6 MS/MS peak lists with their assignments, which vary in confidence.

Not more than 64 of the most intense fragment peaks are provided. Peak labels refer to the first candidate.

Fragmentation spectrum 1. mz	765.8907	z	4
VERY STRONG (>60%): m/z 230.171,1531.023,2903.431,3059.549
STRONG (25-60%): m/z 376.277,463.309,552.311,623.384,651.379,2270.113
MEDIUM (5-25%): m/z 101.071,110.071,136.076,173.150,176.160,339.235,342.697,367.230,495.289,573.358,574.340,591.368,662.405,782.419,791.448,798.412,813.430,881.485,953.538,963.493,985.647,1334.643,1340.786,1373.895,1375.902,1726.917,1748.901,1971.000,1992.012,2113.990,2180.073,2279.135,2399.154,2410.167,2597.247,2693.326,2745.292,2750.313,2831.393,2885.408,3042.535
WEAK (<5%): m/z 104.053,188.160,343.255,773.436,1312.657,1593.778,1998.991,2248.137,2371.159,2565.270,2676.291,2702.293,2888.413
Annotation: whole tag (230.171); y2 (463.309); b4 (651.379); b17 (2270.113); a4 (623.384); b3 (552.311); y1 (376.277); b1 (367.230); y3 (591.368); b5 (782.419); b21-NH3 2+ (1334.643); y4 (662.405); y7 (963.493); b2 (495.289); b18 (2399.154); y16 (2180.073); y3-NH3 (574.340); y5 (791.448); b12 (1748.901); a1 (339.235); a14 (1971.000); y3-H2O (573.358); y14 (1992.012); y17 (2279.135); y18 (2410.167); H immonium (110.071); b6 (881.485); Y immonium (136.076); Q immonium (101.071); y10 (1312.657); y5-H2O (773.436); b14 (1998.991); a18 (2371.159); M immonium (104.053)
Proposed sequence: (+229.16)-HQGVMVGMGQK(+229.16)DSYVGDEAQSK(+229.16) with a sodium ion in place of a proton (+21.982 Da); the site is not settled
Estimated confidence: 90%

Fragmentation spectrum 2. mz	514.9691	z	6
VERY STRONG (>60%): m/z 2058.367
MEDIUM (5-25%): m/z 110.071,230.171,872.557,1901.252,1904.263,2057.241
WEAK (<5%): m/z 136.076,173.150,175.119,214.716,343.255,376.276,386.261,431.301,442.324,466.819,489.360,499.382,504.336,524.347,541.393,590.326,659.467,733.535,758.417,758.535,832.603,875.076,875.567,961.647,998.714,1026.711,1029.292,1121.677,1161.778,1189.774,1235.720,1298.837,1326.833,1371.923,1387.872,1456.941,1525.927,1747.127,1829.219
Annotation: whole tag (230.171); H immonium (110.071); b5 (1026.711); y1 (376.276); b6 (1189.774); b2 (442.324); y6 (1235.720); Y immonium (136.076); y5 (1121.677); y3 (832.603); b1 (343.255); y4 (961.647); a6 (1161.778); y2 (733.535); a5 (998.714); b3 (541.393); a7 (1298.837); b7 (1326.833)
Proposed sequence: (+229.16)-IVVQK(+229.16)YHTIN(+0.98)GHNC(+57.02)EVK(+229.16)K(+229.16)
Estimated confidence: 90%
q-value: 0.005

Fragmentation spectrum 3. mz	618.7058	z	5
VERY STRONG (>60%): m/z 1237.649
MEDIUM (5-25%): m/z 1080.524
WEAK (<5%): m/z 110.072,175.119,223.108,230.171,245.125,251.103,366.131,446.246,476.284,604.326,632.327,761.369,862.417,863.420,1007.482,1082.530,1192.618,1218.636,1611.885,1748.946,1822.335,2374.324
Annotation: y1 (175.119); a2 (223.108); whole tag (230.171); b3 (366.131); y11 (1611.885); y3 (446.246); H immonium (110.072); b2 (251.103); y12 (1748.946)
Proposed sequence: SYDVPPPPM(+15.99)EPDHPFYSNISK(+229.16)DRR
Estimated confidence: 60%
Other contenders: SYDVPPPPMEP(+15.99)DHPFYSNISK(+229.16)DRR, probability 5%; SYDVP(+15.99)PPPMEPDHPFYSNISK(+229.16)DRR, probability 5%; SYDVPP(+15.99)PPMEPDHPFYSNISK(+229.16)DRR, probability 5%; none of these, probability 25%

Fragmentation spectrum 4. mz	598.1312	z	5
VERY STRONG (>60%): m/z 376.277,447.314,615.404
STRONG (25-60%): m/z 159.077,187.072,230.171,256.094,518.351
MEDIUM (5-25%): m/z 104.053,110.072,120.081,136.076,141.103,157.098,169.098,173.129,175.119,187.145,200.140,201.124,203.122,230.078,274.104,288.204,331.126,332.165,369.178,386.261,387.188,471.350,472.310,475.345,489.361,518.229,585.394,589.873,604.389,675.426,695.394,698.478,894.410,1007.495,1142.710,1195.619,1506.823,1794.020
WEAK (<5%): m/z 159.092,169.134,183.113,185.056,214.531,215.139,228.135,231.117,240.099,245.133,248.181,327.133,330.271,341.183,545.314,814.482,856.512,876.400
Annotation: y2 (447.314); y4 (615.404); y1 (376.277); whole tag (230.171); a2 (159.077); y3 (518.351); b3-H2O (256.094); b2 (187.072); b3 (274.104); b4-H2O (369.178); SL-CO internal (173.129); SL internal (201.124); ND internal (230.078); LK(+229.16)N internal (585.394); PA-CO internal (141.103); b4 (387.188); LK(+229.16) internal (471.350); MV-CO internal (203.122); ILK(+229.16)N internal (698.478); TI-CO internal (187.145); NI-CO internal (200.140); PA internal (169.098); M immonium (104.053); TND internal (331.126); b5 (518.229); K(+229.16)N internal (472.310); GV internal (157.098); SLM internal (332.165); SL-H2O internal (183.113); NI internal (228.135); MV internal (231.117); DNP internal (327.133); LM internal (245.133); TI internal (215.139)
Proposed sequence: DASLMVTNDGATILK(+229.16)NIGVDNPAAK(+229.16)
Estimated confidence: 90%
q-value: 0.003

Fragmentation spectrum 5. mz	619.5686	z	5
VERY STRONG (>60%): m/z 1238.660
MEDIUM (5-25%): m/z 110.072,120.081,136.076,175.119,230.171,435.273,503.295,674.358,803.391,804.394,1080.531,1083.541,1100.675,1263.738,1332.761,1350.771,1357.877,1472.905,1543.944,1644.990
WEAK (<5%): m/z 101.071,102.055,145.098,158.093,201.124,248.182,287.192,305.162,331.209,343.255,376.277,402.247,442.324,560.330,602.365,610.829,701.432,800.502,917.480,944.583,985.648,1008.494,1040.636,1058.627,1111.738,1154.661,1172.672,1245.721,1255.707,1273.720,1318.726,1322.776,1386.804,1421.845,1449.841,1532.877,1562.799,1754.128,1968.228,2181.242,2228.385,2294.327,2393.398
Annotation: b6 (1100.675); whole tag (230.171); b8 (1350.771); b8-H2O (1332.761); y1 (175.119); Y immonium (136.076); y12 (1472.905); y11 (1357.877); b7 (1263.738); y13 (1543.944); y5 (503.295); y14 (1644.990); b14 (2181.242); y7 (701.432); y6 (602.365); b9 (1449.841); a8 (1322.776); b5 (985.648); a9 (1421.845); b1 (343.255); b10-H2O (1532.877); b15 (2294.327); y1-NH3 (158.093); y4 (402.247); b16 (2393.398); y8 (800.502); b2 (442.324); b7-H2O (1245.721); y3 (331.209)
Proposed sequence: (+229.16)-IVADK(+229.16)DYSVTAN(+0.98)SK(+229.16)IVVVTAGVR
Estimated confidence: 99%
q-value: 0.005

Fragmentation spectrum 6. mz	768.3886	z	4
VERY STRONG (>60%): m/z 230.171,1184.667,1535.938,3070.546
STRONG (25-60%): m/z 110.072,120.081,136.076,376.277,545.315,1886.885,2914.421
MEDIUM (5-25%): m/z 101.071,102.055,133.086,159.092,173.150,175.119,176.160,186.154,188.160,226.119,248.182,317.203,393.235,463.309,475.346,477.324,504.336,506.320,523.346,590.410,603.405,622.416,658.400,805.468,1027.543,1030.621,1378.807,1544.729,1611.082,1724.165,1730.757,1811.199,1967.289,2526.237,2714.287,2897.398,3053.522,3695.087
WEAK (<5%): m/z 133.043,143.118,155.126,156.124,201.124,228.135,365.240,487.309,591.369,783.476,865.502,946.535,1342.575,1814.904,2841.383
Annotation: y7 (1184.667); whole tag (230.171); precursor (3070.546); F immonium (120.081); Y immonium (136.076); y1 (376.277); b14 (1886.885); b3 (545.315); y2 (523.346); y18 (2526.237); b4 (658.400); E immonium (102.055); y2-NH3 (506.320); y3 (622.416); b1 (317.203); b5 (805.468); b11 (1544.729); y5 (865.502); C(cam) immonium (133.043)
Proposed sequence: (+229.16)-SLDLFNC(+57.02)EVTNLNDYRENVFK(+229.16) with a sodium ion in place of a proton (+21.982 Da); the site is not settled
Estimated confidence: 90%

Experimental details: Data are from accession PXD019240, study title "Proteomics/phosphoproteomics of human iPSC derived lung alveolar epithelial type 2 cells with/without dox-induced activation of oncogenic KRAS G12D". Sample from Homo sapiens. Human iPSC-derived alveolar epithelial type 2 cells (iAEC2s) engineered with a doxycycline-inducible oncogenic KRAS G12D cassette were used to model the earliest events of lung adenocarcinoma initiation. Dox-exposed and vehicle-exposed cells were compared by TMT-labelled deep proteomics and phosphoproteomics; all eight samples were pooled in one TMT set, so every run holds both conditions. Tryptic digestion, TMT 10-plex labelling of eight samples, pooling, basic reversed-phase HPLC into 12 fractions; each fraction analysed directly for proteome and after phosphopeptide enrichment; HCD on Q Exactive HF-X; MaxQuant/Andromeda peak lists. The peptides result from digestion with trypsin. Instrument | Q Exactive HF-X. Charge deconvolution was applied to those fragments whose charge was readable.